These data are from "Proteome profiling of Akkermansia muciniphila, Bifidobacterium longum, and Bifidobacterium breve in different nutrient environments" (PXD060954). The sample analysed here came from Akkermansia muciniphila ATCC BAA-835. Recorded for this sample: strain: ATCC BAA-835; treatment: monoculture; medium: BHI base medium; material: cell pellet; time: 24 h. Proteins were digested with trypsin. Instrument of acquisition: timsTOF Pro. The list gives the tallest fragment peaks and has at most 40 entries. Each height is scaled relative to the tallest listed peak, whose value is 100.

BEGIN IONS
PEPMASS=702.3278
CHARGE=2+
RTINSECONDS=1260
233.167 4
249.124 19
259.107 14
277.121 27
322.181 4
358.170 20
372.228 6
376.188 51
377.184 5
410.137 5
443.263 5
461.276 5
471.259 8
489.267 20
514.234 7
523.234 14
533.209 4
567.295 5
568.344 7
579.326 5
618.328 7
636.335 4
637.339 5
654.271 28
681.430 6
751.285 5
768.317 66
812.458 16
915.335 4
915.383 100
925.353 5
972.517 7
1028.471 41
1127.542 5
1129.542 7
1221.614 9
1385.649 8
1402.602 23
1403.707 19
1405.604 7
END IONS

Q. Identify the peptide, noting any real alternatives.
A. EFVIFNMDSSSK
How sure: high

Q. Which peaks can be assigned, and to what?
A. a2 = 249.124; b2-18 = 259.107; b2 = 277.121; b3-18 = 358.170; b3 = 376.188; a4 = 461.276; b4-18 = 471.259; b4 = 489.267; y5 = 523.234; b5-18 = 618.328; b5 = 636.335; y6 = 654.271; y7-17 = 751.285; y7 = 768.317; y8 = 915.383; y9 = 1028.471; y10 = 1127.542

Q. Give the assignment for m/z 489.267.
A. Ion: b4. m/z: 489.267. Corresponds to the first 4 residues (EFVI), charge 1+.

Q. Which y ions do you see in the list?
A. y5, y6, y7, y8, y9 and y10.